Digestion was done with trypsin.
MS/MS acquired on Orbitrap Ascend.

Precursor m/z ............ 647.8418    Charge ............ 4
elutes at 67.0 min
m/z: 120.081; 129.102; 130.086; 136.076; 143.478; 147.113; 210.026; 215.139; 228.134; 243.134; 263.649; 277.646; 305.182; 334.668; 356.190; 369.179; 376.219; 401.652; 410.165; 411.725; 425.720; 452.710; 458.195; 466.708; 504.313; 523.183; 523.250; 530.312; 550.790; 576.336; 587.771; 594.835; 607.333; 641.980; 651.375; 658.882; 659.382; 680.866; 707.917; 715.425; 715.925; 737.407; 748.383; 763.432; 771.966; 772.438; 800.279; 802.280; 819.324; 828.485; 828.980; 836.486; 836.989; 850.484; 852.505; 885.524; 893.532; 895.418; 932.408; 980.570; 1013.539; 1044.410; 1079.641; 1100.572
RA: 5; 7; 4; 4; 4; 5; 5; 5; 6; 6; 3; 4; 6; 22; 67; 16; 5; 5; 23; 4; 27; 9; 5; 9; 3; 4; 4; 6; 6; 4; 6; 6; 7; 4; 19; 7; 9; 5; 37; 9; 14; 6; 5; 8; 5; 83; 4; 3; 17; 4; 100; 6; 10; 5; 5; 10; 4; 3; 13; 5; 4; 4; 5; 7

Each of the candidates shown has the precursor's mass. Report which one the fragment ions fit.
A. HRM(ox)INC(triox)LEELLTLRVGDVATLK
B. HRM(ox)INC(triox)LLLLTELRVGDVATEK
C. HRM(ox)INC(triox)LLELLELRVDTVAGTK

Answer: C, HRM(ox)INC(triox)LLELLELRVDTVAGTK. A count of matched b and y ions gives 9 for A, 11 for B and 19 for C.

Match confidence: high
Peaks accounted for:
147.113: y1
305.182: y3
376.219: y4
576.336: y6
530.312: y10++
594.835: y11++
651.375: y12++
707.917: y13++
772.438: y14++
828.980: y15++
885.524: y16++
277.646: b4++
334.668: b5++
819.324: b6
410.165: b6++
932.408: b7
466.708: b7++
523.250: b8++
587.771: b9++
129.102: y1-H2O
130.086: y1-NH3
763.432: y14-H2O++
401.652: b6-NH3++
458.195: b7-NH3++
215.139: internal LE-CO
228.134: internal IN
243.134: internal LE